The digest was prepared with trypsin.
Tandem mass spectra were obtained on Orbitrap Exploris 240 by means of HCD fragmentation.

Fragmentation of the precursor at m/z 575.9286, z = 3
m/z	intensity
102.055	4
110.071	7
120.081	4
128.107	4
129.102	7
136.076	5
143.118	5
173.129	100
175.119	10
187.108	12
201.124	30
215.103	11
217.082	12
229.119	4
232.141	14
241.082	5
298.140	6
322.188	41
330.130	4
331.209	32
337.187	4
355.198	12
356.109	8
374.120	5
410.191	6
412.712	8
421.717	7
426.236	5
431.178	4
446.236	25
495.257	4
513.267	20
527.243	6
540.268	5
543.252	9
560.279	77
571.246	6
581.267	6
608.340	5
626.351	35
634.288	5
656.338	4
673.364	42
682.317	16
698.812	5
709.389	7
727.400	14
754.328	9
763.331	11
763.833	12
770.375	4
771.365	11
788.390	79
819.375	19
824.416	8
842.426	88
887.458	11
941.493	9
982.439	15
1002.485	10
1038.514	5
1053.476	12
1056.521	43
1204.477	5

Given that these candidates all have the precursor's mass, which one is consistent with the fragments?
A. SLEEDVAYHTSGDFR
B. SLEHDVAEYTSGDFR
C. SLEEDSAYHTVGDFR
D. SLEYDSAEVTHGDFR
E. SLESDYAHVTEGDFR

A, SLEEDVAYHTSGDFR.

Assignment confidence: near certain, 99%
Peak labels: y1 = 175.12, y2 = 322.19, y5 = 581.27, y6 = 682.32, y7 = 819.38, y7++ = 410.19, y8 = 982.44, y9 = 1053.48, y9++ = 527.24, y11++ = 634.29, y12++ = 698.81, y13++ = 763.33, b2 = 201.12, y13-H2O++ = 754.33, a2 = 173.13, internal EED-H2O = 356.11, internal EED = 374.12, imm. E = 102.06, imm. H = 110.07, imm. F = 120.08, imm. Y = 136.08, y13++ M+1 = 763.83